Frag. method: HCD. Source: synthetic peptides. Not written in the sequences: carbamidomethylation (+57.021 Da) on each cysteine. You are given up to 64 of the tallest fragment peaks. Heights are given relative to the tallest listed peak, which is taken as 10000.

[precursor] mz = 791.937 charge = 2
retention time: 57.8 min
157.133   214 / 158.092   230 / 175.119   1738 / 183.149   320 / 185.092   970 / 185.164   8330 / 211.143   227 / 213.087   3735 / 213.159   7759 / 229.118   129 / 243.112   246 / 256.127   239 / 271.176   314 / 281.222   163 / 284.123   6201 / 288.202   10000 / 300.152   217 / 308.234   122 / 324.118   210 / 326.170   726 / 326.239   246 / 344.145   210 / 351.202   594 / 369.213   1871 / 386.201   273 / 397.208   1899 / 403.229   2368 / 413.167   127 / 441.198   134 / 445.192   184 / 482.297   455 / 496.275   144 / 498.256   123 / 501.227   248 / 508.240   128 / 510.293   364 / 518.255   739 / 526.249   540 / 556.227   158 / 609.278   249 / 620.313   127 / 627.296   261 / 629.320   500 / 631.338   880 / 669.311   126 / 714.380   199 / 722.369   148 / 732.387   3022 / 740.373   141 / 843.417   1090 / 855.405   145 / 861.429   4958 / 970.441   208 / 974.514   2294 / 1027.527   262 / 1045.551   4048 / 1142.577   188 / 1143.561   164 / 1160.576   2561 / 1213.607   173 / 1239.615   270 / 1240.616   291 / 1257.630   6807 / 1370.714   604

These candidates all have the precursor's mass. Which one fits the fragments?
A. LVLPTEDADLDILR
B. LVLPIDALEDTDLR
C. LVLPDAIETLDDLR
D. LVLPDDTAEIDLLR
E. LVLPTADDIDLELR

Which one? C, LVLPDAIETLDDLR.

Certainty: secure, 99%
Annotation: y1-NH3 (158.09) | y1 (175.12) | int(LP-CO) (183.15) | int(PD-CO) (185.09) | a2 (185.16) | int(LP) (211.14) | int(PD) (213.09) | b2 (213.16) | int(LD) (229.12) | y2-NH3 (271.18) | int(PDA) (284.12) | y2 (288.20) | int(DAI) (300.15) | b3-H2O (308.23) | int(LPD) (326.17) | int(LDD) (344.15) | y3-NH3 (386.20) | int(LPDA) (397.21) | y3 (403.23) | int(TLDD) (445.19) | y4-NH3 (501.23) | y4 (518.26) | int(PDAIE) (526.25) | y11-H2O++ (620.31) | int(PDAIET) (627.30) | y11++ (629.32) | y5 (631.34) | y6-H2O (714.38) | y6 (732.39) | y7-H2O (843.42) | y7 (861.43) | y8 (974.51) | y9 (1045.55) | y10-H2O (1142.58) | y10 (1160.58) | y11-H2O (1239.62) | y11-H2O M+1 (1240.62) | y11 (1257.63) | y12 (1370.71)